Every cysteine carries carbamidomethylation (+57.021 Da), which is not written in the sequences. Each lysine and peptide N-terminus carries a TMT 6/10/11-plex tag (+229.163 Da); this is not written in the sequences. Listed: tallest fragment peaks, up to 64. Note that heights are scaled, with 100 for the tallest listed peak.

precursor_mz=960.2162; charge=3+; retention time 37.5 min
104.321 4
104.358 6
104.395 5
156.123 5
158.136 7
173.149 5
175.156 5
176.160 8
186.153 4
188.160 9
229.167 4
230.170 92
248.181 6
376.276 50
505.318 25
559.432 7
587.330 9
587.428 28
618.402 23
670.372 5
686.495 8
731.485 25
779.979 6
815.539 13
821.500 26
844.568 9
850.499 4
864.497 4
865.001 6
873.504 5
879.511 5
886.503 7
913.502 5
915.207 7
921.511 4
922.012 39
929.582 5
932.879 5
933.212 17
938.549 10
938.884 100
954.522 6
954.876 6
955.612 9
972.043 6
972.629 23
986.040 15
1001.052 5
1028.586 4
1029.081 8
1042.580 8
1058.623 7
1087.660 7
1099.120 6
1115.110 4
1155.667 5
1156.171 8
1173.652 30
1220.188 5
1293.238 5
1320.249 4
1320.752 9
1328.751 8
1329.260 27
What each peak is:
376.276 y1+
505.318 y2+
618.402 y3+
731.485 y4+
844.568 y5+
972.629 y6+
1087.660 y7+
779.979 y9++
587.428 b1+
686.495 b2+
815.539 b3+
929.582 b4+
1058.623 b5+
1173.652 b6+
587.330 b6++
559.432 a1+
938.884 prec-CH4SO+++
230.170 whole tag
Candidate: KVENEDM[Oxidation]NKDQILLEK, probability 0.99
Mods: oxidation on M7
Chemical formula: C114[13C]16H220N26[15N]4O39S
Precursor error: -0.9 ppm
Bonds covered: 14 of 15
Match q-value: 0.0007
Protein match: Septin-2 (Septin2, P42208)
Location: 310-325
Taxon: Mus musculus
Residues the ladder does not order: N8-K9

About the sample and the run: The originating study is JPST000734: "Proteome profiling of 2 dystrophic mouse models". The sample is from Mus musculus. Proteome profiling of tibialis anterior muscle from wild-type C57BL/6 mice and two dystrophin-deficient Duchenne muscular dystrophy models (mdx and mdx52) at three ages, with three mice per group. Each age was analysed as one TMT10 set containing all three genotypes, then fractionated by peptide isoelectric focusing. Experimental condition: strain: C57BL/6 background; material: tibialis anterior muscle; health: mixed: healthy and Duchenne muscular dystrophy models; multiplexed genotypes: wild type, mdx, mdx52 (3 mice each); fraction: IEF fraction 55. Protein digestion was performed with trypsin. Tandem mass spectra were obtained on Q Exactive by means of HCD fragmentation.